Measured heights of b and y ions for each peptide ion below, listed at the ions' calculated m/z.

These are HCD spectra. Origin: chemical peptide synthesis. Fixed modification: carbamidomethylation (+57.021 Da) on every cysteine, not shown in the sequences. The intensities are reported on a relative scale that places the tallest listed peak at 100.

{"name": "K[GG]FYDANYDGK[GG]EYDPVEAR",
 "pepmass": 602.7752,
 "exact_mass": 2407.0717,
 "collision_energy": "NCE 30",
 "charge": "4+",
 "mass_to_charge": [175.1190, 246.1561, 286.1635, 343.6770, 370.1741, 375.1987, 390.2136, 474.2671, 553.2769, 571.3198, 610.7990, 639.3097, 668.3038, 686.3468, 696.8231, 739.3409, 778.3548, 780.3417, 835.3763, 849.4101, 853.3839, 919.3868, 978.4527, 1016.4472, 1017.4474, 1131.4741, 1188.4956],
 "I": [7, 20, 46, 3, 2, 42, 12, 22, 11, 100, 4, 8, 17, 14, 6, 19, 5, 2, 3, 13, 27, 4, 15, 3, 2, 2, 2],
 "ann": ["y1", "y2", "y5²⁺", "y6²⁺", "b5²⁺", "y3", "b2", "y4", "b3", "y5", "y9²⁺", "y10²⁺", "b4", "y6", "y11²⁺", "b5", "y12²⁺", "b11²⁺", "y13²⁺", "y7", "b6", "b13²⁺", "y8", "b7", "b15²⁺", "b8", "b9"]}

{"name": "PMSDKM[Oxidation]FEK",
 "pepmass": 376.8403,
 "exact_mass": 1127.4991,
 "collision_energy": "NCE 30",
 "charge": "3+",
 "mass_to_charge": [147.1128, 229.1005, 276.1554, 316.1326, 349.6807, 407.1942, 423.2238, 431.1595, 450.7102, 516.2305, 559.2545, 570.2592, 698.3542, 813.3811, 900.4131],
 "I": [100, 38, 33, 17, 13, 11, 59, 36, 53, 42, 19, 35, 15, 17, 28],
 "ann": ["y1", "b2", "y2", "b3", "y5²⁺", "y6²⁺", "y3", "b4", "y7²⁺", "y8²⁺", "b5", "y4", "y5", "y6", "y7"]}

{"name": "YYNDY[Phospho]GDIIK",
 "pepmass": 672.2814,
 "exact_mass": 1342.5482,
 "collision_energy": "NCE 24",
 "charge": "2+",
 "mass_to_charge": [147.1128, 260.1969, 327.1339, 373.2809, 441.1768, 509.2181, 545.3293, 556.2038, 590.7498, 788.3590, 799.2335, 903.3859, 971.2819, 1017.4289, 1084.3660, 1180.4922, 1197.4500],
 "I": [11, 7, 34, 5, 7, 16, 8, 6, 27, 15, 2, 22, 3, 100, 3, 12, 3],
 "ann": ["y1", "y2", "b2", "y3", "b3", "y8²⁺", "y5", "b4", "y9²⁺", "y6", "b5", "y7", "b7", "y8", "b8", "y9", "b9"]}

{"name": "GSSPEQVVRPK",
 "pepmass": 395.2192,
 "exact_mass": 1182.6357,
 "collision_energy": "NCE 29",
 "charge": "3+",
 "mass_to_charge": [145.0608, 147.1128, 244.1656, 250.1712, 299.7054, 363.7347, 400.2667, 428.2560, 476.7823, 499.3351, 520.2984, 598.4035, 726.4621, 855.5047],
 "I": [16, 3, 12, 2, 2, 5, 19, 11, 100, 44, 32, 37, 49, 33],
 "ann": ["b2", "y1", "y2", "y4²⁺", "y5²⁺", "y6²⁺", "y3", "y7²⁺", "y8²⁺", "y4", "y9²⁺", "y5", "y6", "y7"]}